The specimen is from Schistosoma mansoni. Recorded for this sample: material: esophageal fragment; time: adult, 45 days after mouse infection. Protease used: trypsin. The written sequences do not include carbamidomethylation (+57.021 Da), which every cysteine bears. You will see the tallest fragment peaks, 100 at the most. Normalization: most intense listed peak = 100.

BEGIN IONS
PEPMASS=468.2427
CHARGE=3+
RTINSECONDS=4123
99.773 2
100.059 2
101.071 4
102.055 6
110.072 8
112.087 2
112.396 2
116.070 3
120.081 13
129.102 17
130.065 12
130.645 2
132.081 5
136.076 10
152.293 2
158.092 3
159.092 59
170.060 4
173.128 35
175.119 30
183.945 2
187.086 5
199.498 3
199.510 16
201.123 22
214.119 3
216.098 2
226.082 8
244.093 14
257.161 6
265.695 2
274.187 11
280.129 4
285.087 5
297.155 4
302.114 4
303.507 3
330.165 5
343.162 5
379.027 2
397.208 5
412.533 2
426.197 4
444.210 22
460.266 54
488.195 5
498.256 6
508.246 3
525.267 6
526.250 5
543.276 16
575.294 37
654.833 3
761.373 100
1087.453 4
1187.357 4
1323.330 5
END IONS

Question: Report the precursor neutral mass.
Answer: 1401.706 Da = 3 × (m/z − 1.00728).

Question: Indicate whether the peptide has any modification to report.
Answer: Negative.

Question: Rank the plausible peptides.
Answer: TVENVVWDWVR (99%)

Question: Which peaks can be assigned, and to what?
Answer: [(102.055, "imm(E)"), (112.087, "imm(R-NH3)"), (158.092, "y_1-NH3"), (159.092, "imm(W)"), (173.128, "a_2"), (175.119, "y_1"), (201.123, "b_2"), (214.119, "int NV"), (216.098, "int EN-CO"), (226.082, "int EN-H2O"), (244.093, "int EN"), (257.161, "y_2-NH3"), (274.187, "y_2"), (302.114, "int WD"), (330.165, "b_3"), (343.162, "int VEN"), (426.197, "b_4-H2O"), (444.210, "b_4"), (460.266, "y_3"), (488.195, "int WDW"), (525.267, "b_5-H2O"), (526.250, "b_5-NH3"), (543.276, "b_5"), (575.294, "y_4"), (761.373, "y_5")]

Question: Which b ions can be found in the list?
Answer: b2, b3, b4 and b5.

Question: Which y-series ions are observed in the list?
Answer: y1, y2, y3, y4 and y5.